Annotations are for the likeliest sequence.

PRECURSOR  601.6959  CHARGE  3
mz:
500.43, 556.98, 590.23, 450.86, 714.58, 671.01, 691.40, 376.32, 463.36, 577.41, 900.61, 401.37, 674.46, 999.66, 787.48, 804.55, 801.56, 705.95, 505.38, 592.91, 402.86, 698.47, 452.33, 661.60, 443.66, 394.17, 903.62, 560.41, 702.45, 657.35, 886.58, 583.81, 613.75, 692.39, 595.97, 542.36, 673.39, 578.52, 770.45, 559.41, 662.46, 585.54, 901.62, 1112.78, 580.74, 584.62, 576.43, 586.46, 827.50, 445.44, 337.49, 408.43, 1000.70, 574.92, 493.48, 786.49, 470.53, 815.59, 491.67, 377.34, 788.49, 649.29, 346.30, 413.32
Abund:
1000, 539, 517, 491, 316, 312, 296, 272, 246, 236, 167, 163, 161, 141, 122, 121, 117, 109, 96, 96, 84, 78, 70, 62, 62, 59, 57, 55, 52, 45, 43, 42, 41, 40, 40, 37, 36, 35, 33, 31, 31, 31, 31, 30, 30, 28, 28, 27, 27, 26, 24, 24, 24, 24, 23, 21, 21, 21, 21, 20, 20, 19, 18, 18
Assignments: 500.43 is b8++ | 556.98 is b9++ | 450.86 is b7++ | 714.58 is b12++ | 671.01 is b11++ | 691.40 is y4 | 376.32 is y1 | 463.36 is y2 | 577.41 is y3 | 900.61 is b7 | 401.37 is b6++ | 674.46 is y4-NH3 or a5 | 999.66 is b8 | 787.48 is y5-NH3 | 804.55 is y5 | 801.56 is b6 | 402.86 is y5++ | 452.33 is y6++ | 903.62 is y6 | 702.45 is b5 | 886.58 is y6-NH3 | 692.39 is y4 M+1 | 673.39 is y4-H2O | 578.52 is y3 M+1 | 559.41 is y3-H2O | 901.62 is b7 M+1 | 1112.78 is b9 | 445.44 is y2-H2O | 1000.70 is b8 M+1 | 786.49 is y5-H2O | 377.34 is y1 M+1 | 788.49 is y5-NH3 M+1
Proposed peptides: {"(+229.16)-GTSLNVVVLNNSK(+229.16)": "99%"}
Modifications: a TMT 6/10/11-plex tag on the N-terminus and a TMT 6/10/11-plex tag on K13; Molecular formula: C73[13C]8H141N19[15N]2O24; Precursor error: -0.5 ppm; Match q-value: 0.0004; Measured neutral mass: 1802.066 Da; Stretches of unproven order: G1-N5

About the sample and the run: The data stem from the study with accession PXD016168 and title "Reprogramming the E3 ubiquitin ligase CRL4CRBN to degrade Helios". The sample was taken from Homo sapiens. Sample details: run type: fraction series; strain: Jurkat; material: cells; health: T-cell acute lymphoblastic leukemia cell line; time: 4 hours; tmt channels: vehicle (DMSO) x3, ALV1 1 µM, ALV2 1 µM; fraction: 24. Digested with trypsin. The instrument was Orbitrap Fusion Lumos, and the fragmentation method was CID. MS2 resolution: low (0.5 m/z tolerance).